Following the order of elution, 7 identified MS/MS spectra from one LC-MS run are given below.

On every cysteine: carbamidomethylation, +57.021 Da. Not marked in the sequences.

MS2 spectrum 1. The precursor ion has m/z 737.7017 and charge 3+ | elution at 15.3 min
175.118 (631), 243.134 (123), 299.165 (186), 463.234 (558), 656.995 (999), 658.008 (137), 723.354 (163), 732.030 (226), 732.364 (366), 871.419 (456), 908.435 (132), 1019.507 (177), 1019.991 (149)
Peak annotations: y1 (175.118); y4(2+) (299.165); y7(2+) (463.234); y15(2+) (871.419); y17(3+) (656.995); b2 (243.134); y7-17 (908.435); precursor-17(3+) (732.030); precursor-17(3+) M+1 (732.364)
Proposed peptides:
- LEARPTATMSVEAQERHER	probable, 90%
Theoretical neutral mass: 2210.0862 Da; Backbone bonds with an ion: 5 of 18; Protein: RNA polymerase-binding transcription factor DksA (dksA, B8H0C0); Residues whose order the peaks leave open: L1-E2, A3-R4, P5-E12, A13-E15, R16-E18

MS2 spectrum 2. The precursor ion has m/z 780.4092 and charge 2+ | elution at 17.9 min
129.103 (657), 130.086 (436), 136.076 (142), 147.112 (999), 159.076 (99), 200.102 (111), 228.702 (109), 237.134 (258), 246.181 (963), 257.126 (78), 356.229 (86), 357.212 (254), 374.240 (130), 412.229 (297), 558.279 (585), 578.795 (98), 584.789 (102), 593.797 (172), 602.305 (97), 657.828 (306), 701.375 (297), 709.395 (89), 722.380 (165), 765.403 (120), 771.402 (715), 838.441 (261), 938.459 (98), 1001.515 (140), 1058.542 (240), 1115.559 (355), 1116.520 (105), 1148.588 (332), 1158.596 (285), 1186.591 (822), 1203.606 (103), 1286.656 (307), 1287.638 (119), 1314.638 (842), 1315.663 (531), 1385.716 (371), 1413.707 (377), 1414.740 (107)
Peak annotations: y1 (147.112); y2 (246.181); y3 (374.240); y7 (722.380); y9 (938.459); y11 (1148.588); y13(2+) (701.375); b2 (159.076); b4 (412.229); b7 (709.395); b8 (838.441); b9 (1001.515); b10 (1058.542); b11 (1115.559); b11(2+) (558.279); b12 (1186.591); b12(2+) (593.797); b13 (1314.638); b13(2+) (657.828); b14 (1413.707); y1-18 (129.103); y1-17 (130.086); y3-18 (356.229); y3-17 (357.212); b12-18(2+) (584.789); a12 (1158.596); a13 (1286.656); a14 (1385.716); precursor-18(2+) (771.402); AQ internal (200.102); GAQ internal (257.126); imm. Y (136.076)
Proposed peptides:
- ASPRPISEYGGAQVK	secure, 99%
Theoretical neutral mass: 1558.8104 Da; Backbone bonds with an ion: 11 of 14; Protein: Uncharacterized protein (CCNA_02219, A0A0H3C9A3); Residues whose order the peaks leave open: A1-S2, P3-R4, P5-I6

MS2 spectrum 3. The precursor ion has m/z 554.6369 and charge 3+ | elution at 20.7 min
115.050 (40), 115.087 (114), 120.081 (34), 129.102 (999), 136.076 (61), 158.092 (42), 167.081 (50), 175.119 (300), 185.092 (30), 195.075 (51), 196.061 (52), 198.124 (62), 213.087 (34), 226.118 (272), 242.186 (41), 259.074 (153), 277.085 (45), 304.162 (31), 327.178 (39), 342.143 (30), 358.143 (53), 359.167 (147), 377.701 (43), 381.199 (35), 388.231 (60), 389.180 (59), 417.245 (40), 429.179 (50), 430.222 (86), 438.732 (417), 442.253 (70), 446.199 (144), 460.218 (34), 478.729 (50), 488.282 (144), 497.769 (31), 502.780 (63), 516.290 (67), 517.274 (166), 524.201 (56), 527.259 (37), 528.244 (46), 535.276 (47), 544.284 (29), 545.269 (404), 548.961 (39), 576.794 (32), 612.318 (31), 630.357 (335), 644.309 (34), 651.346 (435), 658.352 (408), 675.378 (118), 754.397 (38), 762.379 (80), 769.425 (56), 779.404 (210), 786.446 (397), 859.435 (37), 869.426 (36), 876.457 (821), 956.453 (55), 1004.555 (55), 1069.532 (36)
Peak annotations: y1 (175.119); y2 (304.162); y3 (417.245); y4 (488.282); y5 (651.346); y6 (779.404); y7 (876.457); y7(2+) (438.732); y8 (1004.555); y8(2+) (502.780); b3 (359.167); b4 (446.199); b5 (545.269); b6 (658.352); b7 (786.446); b8(2+) (442.253); y1-17 (158.092); y6-17 (762.379); y6-18(2+) (381.199); y7-17 (859.435); y7-17(2+) (430.222); b3-17 (342.143); b5-18 (527.259); b5-17 (528.244); b7-17 (769.425); b9-17(2+) (497.769); a5 (517.274); a6 (630.357); precursor-17(3+) (548.961); PQ-28 internal (198.124); PQ internal (226.118); IK internal (242.186); PQY internal (389.180); PQYA internal (460.218); imm. Y (136.076)
Proposed peptides:
- RSDSVIKPQYAIER	secure, 99%
Theoretical neutral mass: 1660.8897 Da; Backbone bonds with an ion: 11 of 13; Protein: Acetolactate synthase (CCNA_02185, A0A0H3CA17); Residues whose order the peaks leave open: R1-D3
Probable second peptide in the scan: EM(+15.99)VAM(+15.99)LSDTHQAAAR, charge 3, m/z 554.92; its peaks: b2 (277.085); y4 (388.231); y5 (516.290); y7 (754.397); y8 (869.426); y9 (956.453); y10 (1069.532)

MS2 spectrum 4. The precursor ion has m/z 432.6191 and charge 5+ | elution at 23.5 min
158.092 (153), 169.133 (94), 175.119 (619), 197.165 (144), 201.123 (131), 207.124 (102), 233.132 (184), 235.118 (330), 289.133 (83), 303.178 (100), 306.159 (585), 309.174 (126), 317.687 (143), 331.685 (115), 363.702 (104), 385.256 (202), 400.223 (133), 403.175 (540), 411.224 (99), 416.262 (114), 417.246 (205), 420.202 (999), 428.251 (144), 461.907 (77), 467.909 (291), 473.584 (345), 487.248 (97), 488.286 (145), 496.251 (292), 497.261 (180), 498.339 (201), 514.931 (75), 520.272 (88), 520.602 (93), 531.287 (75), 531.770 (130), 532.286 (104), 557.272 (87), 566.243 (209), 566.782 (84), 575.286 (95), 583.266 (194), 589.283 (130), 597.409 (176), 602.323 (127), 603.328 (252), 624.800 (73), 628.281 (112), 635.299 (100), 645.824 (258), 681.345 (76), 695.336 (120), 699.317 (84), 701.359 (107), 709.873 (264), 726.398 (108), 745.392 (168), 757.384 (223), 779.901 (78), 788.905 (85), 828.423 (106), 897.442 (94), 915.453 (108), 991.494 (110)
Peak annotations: y1 (175.119); y2 (306.159); y3 (420.202); y4 (583.266); b4 (428.251); b6(2+) (331.685); b13(2+) (709.873); b13(3+) (473.584); b14(2+) (745.392); b14(3+) (497.261); b15(2+) (788.905); y1-17 (158.092); y2-17 (289.133); y3-17 (403.175); y4-17 (566.243); b4-17 (411.224); b13-17(2+) (701.359); b15-18(2+) (779.901); SI internal (201.123); PH-28 internal (207.124); PH internal (235.118)
Proposed peptides:
- KLGEPHSIDRLGDASYNMR	probable, 90%
Theoretical neutral mass: 2158.0589 Da; Backbone bonds with an ion: 8 of 18; Protein: Soluble lytic murein transglycosylase SdpA (sdpA, A0A0H3C7P1); Residues whose order the peaks leave open: K1-E4, P5-H6, S7-D13
Probable second peptide in the scan: M(+15.99)LADIGAR, charge 2, m/z 431.73; its peaks: y3 (303.178); y4 (416.262); y5 (531.287); y6 (602.323)

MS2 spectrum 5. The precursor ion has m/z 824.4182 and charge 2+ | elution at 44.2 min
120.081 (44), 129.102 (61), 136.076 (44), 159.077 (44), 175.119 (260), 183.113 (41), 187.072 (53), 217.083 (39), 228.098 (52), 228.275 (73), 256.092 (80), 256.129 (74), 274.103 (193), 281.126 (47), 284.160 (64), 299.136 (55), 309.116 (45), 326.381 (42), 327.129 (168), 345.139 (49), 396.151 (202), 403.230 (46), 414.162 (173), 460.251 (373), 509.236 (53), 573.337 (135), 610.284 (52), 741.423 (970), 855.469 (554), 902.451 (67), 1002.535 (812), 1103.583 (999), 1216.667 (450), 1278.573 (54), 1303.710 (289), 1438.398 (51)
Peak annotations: y1 (175.119); y3 (403.230); y4 (460.251); y5 (573.337); y7 (741.423); y8 (855.469); y9 (1002.535); y10 (1103.583); y11 (1216.667); y12 (1303.710); b2 (187.072); b3 (274.103); b4 (345.139); b3-18 (256.092); b4-18 (327.129); b5-18 (414.162); a2 (159.077); imm. F (120.081)
Proposed peptides:
- EGSASLTFNPALGVER	secure, 99%
Theoretical neutral mass: 1646.8264 Da; Backbone bonds with an ion: 12 of 15; Protein: Histidine protein kinase DivJ (divJ, Q03228); Residues whose order the peaks leave open: E1-G2, P10-A11, V14-E15

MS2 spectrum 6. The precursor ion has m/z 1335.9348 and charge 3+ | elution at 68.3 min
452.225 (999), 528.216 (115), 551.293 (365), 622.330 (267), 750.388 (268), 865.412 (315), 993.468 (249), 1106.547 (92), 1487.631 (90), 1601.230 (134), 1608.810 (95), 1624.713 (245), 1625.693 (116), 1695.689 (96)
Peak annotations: y4 (452.225); y5 (551.293); y6 (622.330); y7 (750.388); y8 (865.412); y9 (993.468); y10 (1106.547); y15 (1624.713); y26(2+) (1487.631); b14 (1608.810); b5-18 (528.216)
Proposed peptides:
- EGVMEFLLINHPLDCPICDQGGECDLQDQAVGYGR	probable, 90%
Theoretical neutral mass: 4004.7801 Da; Backbone bonds with an ion: 10 of 34; Protein: NADH-quinone oxidoreductase (nuoG, A0A0H3C8S6); Residues whose order the peaks leave open: E1-I9, N10-D14, C15-Q20, G21-D25, G32-R35

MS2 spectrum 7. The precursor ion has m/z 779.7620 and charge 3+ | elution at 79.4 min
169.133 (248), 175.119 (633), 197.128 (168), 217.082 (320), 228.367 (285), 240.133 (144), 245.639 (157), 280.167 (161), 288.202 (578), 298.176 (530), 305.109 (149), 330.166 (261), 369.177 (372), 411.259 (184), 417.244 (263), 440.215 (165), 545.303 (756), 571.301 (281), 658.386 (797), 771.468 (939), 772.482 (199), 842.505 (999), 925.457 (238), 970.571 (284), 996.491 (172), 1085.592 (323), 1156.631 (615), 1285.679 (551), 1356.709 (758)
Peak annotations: y1 (175.119); y2 (288.202); y3 (417.244); y4 (545.303); y5 (658.386); y6 (771.468); y7 (842.505); y8 (970.571); y9 (1085.592); y10 (1156.631); y11 (1285.679); y12 (1356.709); b6 (571.301); b3-18 (240.133); b4-18 (369.177); PV-28 internal (169.133); PV internal (197.128); SE internal (217.082); PVT-18 internal (280.167); PVT internal (298.176); LSE internal (330.166); PVTI internal (411.259)
Proposed peptides:
- GLSELAPVTIAEADQALIQEIR	secure, 99%
Theoretical neutral mass: 2336.2587 Da; Backbone bonds with an ion: 13 of 21; Protein: Multifunctional fatty acid oxidation complex subunit alpha FadJ (CCNA_00074, A0A0H3C4F3); Residues whose order the peaks leave open: G1-A6, P7-I10

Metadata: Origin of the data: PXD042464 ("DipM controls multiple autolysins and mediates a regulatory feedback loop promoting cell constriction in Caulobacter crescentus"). The sample is from Caulobacter vibrioides. Formaldehyde-crosslinked cells grown in M2G with xylose were lysed (French press, Triton X-100), anti-FLAG magnetic bead pull-down, on-bead trypsin digestion, C18 cleanup, LC-MS/MS on Q Exactive Plus. The sample: strain: NA1000 derivative; material: cells; extract: anti-FLAG co-immunoprecipitation after formaldehyde crosslinking. The digesting enzyme was trypsin. Run on Q Exactive Plus, fragmented with HCD.